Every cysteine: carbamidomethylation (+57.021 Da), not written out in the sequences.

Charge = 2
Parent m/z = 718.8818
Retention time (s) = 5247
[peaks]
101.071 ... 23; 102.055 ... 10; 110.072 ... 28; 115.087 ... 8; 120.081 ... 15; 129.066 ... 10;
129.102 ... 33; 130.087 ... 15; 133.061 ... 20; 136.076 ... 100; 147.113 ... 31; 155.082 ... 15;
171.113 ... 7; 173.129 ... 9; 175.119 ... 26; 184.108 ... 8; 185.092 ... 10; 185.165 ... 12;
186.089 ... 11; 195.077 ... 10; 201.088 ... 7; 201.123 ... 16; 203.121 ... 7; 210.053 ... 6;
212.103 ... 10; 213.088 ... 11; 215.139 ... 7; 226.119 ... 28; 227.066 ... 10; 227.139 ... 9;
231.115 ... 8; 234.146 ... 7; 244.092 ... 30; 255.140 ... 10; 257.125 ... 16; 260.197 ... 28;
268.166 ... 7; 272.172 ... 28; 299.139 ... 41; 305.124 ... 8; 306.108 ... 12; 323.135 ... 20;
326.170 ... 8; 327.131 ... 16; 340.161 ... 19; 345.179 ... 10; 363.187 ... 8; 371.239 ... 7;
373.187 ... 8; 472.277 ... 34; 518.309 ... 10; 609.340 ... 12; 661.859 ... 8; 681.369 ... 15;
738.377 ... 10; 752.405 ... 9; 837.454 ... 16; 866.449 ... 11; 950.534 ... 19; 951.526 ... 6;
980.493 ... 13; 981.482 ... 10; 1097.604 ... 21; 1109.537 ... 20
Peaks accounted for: 101.071 (Imm-Q) | 102.055 (Imm-E) | 110.072 (Imm-H) | 120.081 (Imm-F) | 129.102 (y1-H2O) | 130.087 (y1-NH3) | 147.113 (y1) | 184.108 (a2) | 195.077 (b2-NH3) | 212.103 (b2) | 260.197 (y2) | 323.135 (b3-NH3) | 326.170 (int PDL) | 340.161 (b3) | 373.187 (int PQF) | 472.277 (y4) | 609.340 (y5) | 661.859 (y11 2+) | 681.369 (b6-H2O) | 738.377 (y6) | 837.454 (y7) | 950.534 (y8) | 1097.604 (y9)
Putative peptide: NPQFLVEHPDLK - near certain, 99%
Formula: C66H101N17O19; Species: Caenorhabditis elegans; Residues whose order the peaks leave open: P9-D10
Probable second peptide in the scan: YYENNAYFVPR/2 at m/z 718.34, with 175.119 (y1) | 272.172 (y2) | 371.239 (y3) | 518.309 (y4) | 866.449 (y7) | 980.493 (y8) | 1109.537 (y9)

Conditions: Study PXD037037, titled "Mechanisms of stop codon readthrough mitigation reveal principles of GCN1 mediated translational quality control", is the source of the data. Species in the dataset: Caenorhabditis elegans and Homo sapiens. Proteolysis: trypsin. How were the spectra acquired? On Q Exactive HF, using HCD.